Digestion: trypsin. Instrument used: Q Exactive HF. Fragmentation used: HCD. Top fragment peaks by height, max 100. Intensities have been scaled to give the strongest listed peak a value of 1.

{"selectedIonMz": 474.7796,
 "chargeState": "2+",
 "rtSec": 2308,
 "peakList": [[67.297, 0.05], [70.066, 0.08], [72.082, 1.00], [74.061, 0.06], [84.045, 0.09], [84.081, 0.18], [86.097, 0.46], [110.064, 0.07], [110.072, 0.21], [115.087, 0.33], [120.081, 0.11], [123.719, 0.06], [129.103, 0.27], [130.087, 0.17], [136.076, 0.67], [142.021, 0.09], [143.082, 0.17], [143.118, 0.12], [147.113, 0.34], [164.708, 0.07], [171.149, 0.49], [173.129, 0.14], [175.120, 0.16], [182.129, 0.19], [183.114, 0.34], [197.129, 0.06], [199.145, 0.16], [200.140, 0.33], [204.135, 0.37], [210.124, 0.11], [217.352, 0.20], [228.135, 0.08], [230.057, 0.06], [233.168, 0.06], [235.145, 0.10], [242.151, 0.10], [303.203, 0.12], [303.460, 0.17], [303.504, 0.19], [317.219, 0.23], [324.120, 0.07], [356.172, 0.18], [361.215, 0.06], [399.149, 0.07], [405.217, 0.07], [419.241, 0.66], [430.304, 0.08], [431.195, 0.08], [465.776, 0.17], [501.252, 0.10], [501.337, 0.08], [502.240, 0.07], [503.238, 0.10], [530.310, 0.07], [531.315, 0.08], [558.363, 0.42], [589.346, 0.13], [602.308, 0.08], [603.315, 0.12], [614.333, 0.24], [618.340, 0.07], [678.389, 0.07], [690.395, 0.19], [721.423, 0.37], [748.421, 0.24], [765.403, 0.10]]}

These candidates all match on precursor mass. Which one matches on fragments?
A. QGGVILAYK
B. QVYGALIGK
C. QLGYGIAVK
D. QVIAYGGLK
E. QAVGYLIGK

QVYGALIGK (B). b and y ions with a match: 1 for A, 9 for B, 4 for C, 5 for D and 4 for E.

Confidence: 0.99
What each peak is:
147.113  y1 +K
204.135  y2 +G
317.219  y3 +I
430.304  y4 +L
501.337  y5 +A
558.363  y6 +G
721.423  y7 +Y
361.215  y7++
228.135  b2 +QV
129.103  y1-H2O
130.087  y1-NH3
210.124  b2-H2O
431.195  b4-NH3
501.252  b5-H2O
502.240  b5-NH3
614.333  b6-H2O
200.140  a2
465.776  p-H2O++
242.151  int(GAL)
405.217  int(YGAL)
72.082  imm(V)
84.045  imm(Q-NH3)
84.081  imm(K-NH3)
86.097  imm(L/I)
136.076  imm(Y)